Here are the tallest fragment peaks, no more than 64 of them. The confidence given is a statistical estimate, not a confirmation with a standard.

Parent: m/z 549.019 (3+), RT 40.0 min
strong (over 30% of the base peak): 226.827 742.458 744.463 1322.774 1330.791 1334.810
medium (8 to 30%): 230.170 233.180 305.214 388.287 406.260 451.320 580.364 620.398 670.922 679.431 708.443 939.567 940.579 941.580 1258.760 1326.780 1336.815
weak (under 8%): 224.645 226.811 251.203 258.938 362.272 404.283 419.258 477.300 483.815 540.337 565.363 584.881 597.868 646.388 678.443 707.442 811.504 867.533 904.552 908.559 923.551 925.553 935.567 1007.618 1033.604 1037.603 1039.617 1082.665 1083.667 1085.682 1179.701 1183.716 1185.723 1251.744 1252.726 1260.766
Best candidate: (+304.21)-TAGK(+304.21)VEK(+304.21)
Est. probability: 90%
Monoisotopic mass: 1644.0392 Da
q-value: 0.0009
Source protein: Probable transcriptional regulatory protein Bd1964 (Bd1964, P62033)
Order not shown by the fragments: G3-K4
Assignments:
- tag ion, 305.214
- b1, 406.260
- y1, 451.320
- b2, 477.300
- b4^2, 483.815
- y2, 580.364
- y5^2, 584.881
- b6^2, 597.868
- y6^2, 620.398
- y3, 679.431

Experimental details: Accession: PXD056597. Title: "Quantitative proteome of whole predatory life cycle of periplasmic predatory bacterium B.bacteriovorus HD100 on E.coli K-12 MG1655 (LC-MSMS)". The sample was prepared from Bdellovibrio bacteriovorus HD100. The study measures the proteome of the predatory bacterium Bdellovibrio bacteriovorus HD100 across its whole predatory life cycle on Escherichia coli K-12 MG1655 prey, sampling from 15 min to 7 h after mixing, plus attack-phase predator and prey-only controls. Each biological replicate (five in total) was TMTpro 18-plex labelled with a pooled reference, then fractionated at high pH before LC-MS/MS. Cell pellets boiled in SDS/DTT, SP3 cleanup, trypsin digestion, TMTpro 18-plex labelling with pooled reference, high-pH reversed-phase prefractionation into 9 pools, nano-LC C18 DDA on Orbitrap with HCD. Sample details: strain: HD100 and K-12 MG1655; material: cell pellet; genotype: wild type; medium: Ca/HEPES buffer. Peptides were produced with trypsin as the protease. Which instrument? Orbitrap Fusion Lumos.